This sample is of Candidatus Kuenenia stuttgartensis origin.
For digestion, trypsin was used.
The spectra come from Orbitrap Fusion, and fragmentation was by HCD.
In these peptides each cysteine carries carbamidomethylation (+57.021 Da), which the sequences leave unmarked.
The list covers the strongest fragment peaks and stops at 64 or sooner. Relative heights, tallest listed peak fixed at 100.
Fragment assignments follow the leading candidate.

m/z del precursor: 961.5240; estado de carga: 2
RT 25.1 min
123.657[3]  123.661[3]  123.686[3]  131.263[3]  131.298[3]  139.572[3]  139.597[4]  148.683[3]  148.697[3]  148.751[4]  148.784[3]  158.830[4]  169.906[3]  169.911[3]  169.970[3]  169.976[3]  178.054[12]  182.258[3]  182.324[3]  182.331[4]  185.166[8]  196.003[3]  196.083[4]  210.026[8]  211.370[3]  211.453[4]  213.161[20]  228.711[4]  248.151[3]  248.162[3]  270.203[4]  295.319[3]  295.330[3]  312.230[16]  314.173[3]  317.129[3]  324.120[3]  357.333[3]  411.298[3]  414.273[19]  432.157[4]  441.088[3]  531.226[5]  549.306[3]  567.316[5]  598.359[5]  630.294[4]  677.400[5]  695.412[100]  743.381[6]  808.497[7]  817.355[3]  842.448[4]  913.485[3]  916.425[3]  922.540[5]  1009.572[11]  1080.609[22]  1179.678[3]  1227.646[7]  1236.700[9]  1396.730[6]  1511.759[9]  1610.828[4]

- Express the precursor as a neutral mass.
  It comes to 1921.033 Da, via (m/z − 1.00728) × 2.

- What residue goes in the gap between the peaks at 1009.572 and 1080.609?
  With a residue mass of 71.037, alanine (A) matches the gap of 71.037.

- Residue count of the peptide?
  Residue count: 19.

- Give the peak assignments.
  y4 at 414.273; y6 +PS at 598.359; y7 +P at 695.412; y8 +I at 808.497; y9 +N at 922.540; y10 +S at 1009.572; y11 +A at 1080.609; y12 +V at 1179.678; y13 +G at 1236.700; y14 +C at 1396.730; y15 +D at 1511.759; y16 +V at 1610.828; b2 +VI at 213.161; b3 +V at 312.230; b4 +V at 411.298; b7 +DCG at 743.381; b8 +V at 842.448; b9 +A at 913.485; b12 +SNI at 1227.646; y7-H2O at 677.400; a2 at 185.166; internal VVD at 314.173; internal CGV at 317.129; internal VDCG at 432.157; internal PPSPGL at 549.306

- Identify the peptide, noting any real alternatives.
  VIVVDCGVASNIPPSPGLK
Match confidence: 99%

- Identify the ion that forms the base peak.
  m/z 695.412 is identified as y7, representing the last 7 residues (PPSPGLK), charge 1+.

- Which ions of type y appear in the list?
  y4, y6, y7, y8, y9, y10, y11, y12, y13, y14, y15 and y16.

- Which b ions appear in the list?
  b2, b3, b4, b7, b8, b9 and b12.

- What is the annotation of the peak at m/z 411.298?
  m/z 411.298: b4, the first 4 residues (VIVV), charge 1+.